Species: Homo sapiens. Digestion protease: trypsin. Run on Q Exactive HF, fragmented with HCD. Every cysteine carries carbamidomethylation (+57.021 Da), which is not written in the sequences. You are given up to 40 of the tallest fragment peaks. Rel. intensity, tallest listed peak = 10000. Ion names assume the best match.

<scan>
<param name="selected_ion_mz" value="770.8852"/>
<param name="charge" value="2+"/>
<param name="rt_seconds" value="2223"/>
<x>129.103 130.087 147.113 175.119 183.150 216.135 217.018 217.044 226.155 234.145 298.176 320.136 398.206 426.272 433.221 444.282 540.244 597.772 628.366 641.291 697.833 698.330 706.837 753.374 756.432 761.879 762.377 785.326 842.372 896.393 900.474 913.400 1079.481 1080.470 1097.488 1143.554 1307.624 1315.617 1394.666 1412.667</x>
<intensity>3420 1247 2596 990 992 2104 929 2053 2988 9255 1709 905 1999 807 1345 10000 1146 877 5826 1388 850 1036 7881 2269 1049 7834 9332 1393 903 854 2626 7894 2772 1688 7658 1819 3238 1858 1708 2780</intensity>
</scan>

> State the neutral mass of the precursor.
The m/z less the proton mass (1.00728), all multiplied by 2, is 1539.756 Da.

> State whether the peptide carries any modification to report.
Yes, the peptide has deamidation on N4.

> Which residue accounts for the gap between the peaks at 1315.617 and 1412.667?
A residue mass of 97.053, that of proline (P), matches the observed gap of 97.050.

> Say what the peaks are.
147.113 is y1 +K, 234.145 is y2 +S, 444.282 is y4 +PL, 628.366 is y6 +PS, 756.432 is y8 +GA, 900.474 is y10 +GS, 1143.554 is y12 +NE, 1315.617 is y14 +GN(deam), 1412.667 is y15 +P, 706.837 is y15++, 226.155 is b2 +KP, 398.206 is b4 +GN(deam), 641.291 is b6 +NE, 842.372 is b9 +GSG, 913.400 is b10 +A, 1097.488 is b12 +PS, 597.772 is b13++ +P, 1307.624 is b14 +L, 1394.666 is b15 +S, 697.833 is b15++, 129.103 is y1-H2O, 130.087 is y1-NH3, 216.135 is y2-H2O, 426.272 is y4-H2O, 698.330 is y15-NH3++, 1079.481 is b12-H2O, 1080.470 is b12-NH3, 540.244 is b12-H2O++, 761.879 is prec-H2O++, 762.377 is prec-NH3++, 298.176 is int. SPL

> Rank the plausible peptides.
KPGN(deam)NEGSGAPSPLSK
Conf.: probable